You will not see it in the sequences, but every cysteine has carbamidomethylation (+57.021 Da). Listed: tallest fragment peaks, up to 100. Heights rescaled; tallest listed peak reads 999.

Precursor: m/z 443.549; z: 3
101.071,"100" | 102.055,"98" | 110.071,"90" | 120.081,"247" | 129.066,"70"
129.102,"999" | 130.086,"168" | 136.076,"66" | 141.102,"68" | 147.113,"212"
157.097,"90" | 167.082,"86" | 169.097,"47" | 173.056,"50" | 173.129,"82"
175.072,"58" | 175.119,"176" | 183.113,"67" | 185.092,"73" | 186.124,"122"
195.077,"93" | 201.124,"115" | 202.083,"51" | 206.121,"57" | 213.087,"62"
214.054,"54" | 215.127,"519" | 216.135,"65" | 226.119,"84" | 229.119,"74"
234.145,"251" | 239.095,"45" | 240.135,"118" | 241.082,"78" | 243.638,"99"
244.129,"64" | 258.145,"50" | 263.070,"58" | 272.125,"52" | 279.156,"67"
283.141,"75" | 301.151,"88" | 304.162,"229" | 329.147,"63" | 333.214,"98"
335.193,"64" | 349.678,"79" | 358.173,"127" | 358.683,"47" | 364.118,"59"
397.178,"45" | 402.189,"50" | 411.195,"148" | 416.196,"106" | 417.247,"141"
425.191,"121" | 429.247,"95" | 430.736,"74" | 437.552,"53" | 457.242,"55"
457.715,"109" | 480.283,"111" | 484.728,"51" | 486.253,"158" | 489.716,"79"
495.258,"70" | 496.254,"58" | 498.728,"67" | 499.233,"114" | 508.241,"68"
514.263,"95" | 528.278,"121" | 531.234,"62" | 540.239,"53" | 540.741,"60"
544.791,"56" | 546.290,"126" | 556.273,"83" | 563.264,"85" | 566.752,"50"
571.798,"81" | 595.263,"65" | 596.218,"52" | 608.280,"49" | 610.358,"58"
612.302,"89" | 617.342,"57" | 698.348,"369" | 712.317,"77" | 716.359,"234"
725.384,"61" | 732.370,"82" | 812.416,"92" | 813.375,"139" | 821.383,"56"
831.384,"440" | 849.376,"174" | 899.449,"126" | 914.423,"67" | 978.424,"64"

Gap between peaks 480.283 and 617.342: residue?
The two peaks differ by 137.059; this matches histidine (H), residue mass 137.059.

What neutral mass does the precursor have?
Computed: 1327.625 Da. Method: (m/z − 1.00728) × 3.

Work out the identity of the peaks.
y1 +K = 147.113, y2 +S = 234.145, y3 +V = 333.214, y4 +F = 480.283, y5 +H = 617.342, y6 +D = 732.370, y7++ +K = 430.736, y8++ +E = 495.258, y9++ +V = 544.791, b2 +[Glu->pyro-Glu]-EE = 241.082, b6 = 712.317, b7 +H = 849.376, b7++ = 425.191, b8++ +F = 498.728, y1-H2O = 129.102, y1-NH3 = 130.086, y2-H2O = 216.135, y6-NH3++ = 358.173, y8-H2O++ = 486.253, b8-H2O++ = 489.716, a2 = 213.087, a7 = 821.383, parent-H2O+++ = 437.552, int DHFV = 499.233, immonium E = 102.055, immonium H = 110.071, immonium F = 120.081

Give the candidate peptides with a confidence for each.
[Glu->pyro-Glu]-EEVEKDHFVSK (fairly high)

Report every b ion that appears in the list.
b2, b6, b7 and b8.

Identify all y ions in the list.
y1, y2, y3, y4, y5, y6, y7, y8 and y9.